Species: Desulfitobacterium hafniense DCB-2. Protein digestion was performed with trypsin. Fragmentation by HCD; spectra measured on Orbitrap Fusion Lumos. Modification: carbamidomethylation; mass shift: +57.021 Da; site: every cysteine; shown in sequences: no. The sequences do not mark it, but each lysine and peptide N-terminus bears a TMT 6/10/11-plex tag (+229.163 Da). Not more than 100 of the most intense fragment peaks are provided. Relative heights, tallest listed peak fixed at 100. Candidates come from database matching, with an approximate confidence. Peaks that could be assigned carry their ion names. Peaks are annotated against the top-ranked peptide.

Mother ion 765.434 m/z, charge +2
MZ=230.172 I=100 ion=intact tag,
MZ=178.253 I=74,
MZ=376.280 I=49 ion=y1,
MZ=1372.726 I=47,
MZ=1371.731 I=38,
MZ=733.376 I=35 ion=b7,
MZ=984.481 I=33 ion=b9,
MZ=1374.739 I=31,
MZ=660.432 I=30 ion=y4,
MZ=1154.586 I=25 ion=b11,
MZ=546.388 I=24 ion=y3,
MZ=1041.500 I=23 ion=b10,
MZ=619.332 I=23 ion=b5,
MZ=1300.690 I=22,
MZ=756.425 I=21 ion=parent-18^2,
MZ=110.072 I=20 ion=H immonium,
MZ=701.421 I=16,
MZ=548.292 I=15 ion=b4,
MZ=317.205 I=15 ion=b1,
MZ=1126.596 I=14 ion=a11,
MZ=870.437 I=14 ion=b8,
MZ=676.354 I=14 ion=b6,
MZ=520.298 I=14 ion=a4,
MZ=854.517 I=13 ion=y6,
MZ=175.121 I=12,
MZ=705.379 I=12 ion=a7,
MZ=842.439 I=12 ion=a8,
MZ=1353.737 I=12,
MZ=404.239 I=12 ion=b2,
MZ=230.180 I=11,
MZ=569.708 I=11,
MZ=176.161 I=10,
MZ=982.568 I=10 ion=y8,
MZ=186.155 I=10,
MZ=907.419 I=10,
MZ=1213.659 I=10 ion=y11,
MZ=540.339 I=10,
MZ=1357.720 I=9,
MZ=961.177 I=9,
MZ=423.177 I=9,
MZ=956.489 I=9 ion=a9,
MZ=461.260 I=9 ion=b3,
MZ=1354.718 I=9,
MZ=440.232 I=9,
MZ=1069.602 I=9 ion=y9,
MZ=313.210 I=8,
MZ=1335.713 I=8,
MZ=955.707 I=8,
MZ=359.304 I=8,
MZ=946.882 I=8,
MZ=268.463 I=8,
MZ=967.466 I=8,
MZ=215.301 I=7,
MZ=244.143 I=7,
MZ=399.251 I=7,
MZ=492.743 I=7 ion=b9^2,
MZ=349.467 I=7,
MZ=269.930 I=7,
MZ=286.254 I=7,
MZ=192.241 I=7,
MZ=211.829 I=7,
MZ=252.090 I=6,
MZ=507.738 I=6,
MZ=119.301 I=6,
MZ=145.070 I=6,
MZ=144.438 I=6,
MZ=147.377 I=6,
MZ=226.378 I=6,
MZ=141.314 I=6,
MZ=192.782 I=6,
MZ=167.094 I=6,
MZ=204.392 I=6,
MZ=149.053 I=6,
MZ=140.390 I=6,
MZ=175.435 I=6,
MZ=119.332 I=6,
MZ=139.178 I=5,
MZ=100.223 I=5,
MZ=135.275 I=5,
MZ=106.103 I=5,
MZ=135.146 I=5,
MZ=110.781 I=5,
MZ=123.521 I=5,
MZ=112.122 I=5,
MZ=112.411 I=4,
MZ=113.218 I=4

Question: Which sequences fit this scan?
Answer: SSGSAGGHNGIK
Conf.: confident, 99%